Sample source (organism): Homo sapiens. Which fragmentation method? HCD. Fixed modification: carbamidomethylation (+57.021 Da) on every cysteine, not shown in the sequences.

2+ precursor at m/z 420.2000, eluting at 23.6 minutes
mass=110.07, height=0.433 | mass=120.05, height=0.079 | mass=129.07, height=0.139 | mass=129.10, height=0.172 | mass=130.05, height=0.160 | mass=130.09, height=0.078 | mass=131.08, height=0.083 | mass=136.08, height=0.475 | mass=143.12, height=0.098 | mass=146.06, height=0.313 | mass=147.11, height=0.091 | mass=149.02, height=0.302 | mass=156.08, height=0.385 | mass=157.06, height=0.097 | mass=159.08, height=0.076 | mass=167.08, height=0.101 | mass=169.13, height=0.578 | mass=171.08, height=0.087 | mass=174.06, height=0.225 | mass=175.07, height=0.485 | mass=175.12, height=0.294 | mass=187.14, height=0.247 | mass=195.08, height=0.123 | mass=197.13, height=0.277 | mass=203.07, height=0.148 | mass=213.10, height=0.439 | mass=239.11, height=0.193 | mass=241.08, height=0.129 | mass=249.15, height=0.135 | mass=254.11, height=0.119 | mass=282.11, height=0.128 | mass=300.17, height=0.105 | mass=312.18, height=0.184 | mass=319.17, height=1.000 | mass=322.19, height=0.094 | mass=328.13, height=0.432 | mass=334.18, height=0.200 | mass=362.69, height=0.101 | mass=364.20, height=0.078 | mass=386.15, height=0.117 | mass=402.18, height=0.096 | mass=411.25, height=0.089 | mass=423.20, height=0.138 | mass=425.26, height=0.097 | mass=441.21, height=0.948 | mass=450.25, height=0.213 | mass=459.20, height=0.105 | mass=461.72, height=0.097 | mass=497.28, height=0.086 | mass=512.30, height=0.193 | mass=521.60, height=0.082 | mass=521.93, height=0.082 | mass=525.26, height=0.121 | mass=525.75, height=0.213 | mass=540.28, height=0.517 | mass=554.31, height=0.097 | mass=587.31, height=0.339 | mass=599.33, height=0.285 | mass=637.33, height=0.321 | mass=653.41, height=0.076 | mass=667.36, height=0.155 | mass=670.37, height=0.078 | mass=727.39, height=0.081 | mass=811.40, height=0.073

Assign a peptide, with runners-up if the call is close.
DSPVIDGH
Certainty: 99%

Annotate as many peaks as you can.
156.08 [y1]; 213.10 [y2]; 328.13 [y3]; 441.21 [y4]; 540.28 [y5]; 637.33 [y6]; 319.17 [y6++]; 362.69 [y7++]; 203.07 [b2]; 423.20 [y4-H2O]; 282.11 [b3-H2O]; 175.07 [a2]; 169.13 [PV-CO internal]; 197.13 [PV internal]; 110.07 [imm H]

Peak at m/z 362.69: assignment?
m/z 362.69 is identified as y7++, representing the last 7 residues (SPVIDGH), charge 2+.

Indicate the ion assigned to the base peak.
m/z 319.17 corresponds to y6++, i.e. the last 6 residues (PVIDGH), charge 2+.

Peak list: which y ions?
y1, y2, y3, y4, y5, y6 and y7.